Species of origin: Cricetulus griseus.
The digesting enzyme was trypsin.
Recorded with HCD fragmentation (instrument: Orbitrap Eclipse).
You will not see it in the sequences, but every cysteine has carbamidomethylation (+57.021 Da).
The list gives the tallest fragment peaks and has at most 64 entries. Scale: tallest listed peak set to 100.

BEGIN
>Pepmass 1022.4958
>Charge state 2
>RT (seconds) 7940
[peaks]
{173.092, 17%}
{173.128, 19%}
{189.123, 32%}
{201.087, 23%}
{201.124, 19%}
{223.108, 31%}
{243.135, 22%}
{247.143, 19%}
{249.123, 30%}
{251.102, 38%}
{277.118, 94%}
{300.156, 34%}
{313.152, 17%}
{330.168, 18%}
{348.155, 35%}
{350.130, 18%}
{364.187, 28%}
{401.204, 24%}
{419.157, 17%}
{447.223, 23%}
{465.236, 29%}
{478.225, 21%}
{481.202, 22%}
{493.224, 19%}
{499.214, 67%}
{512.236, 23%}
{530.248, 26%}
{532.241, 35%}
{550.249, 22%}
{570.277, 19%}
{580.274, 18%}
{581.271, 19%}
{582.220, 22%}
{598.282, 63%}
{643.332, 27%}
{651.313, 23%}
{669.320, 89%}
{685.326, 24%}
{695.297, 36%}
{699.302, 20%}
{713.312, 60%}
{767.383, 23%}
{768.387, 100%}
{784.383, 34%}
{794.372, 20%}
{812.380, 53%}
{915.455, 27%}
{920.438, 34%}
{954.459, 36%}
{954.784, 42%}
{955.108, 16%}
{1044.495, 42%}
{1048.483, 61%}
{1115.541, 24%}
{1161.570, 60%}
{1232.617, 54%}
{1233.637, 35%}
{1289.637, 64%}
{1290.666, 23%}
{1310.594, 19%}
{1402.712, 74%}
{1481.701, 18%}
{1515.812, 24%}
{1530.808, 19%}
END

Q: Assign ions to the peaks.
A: y2 +AV (189.123) | y4 +FE (465.236) | y12 (1232.617) | b2 +SY (251.102) | b3 +I (364.187) | b4 +E (493.224) | b5 +G (550.249) | b6 +Y (713.312) | b7 +V (812.380) | b12 (1310.594) | y3-H2O (300.156) | y4-H2O (447.223) | b5-H2O (532.241) | b6-H2O (695.297) | b7-H2O (794.372) | a2 (223.108) | a7 (784.383) | internal-PSQ (313.152) | internal-FEA (348.155) | internal-PSQAD (499.214) | internal-PSQADV (598.282)

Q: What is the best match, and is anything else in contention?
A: SYIEGYVPSQADVAVFEAV, probability 99%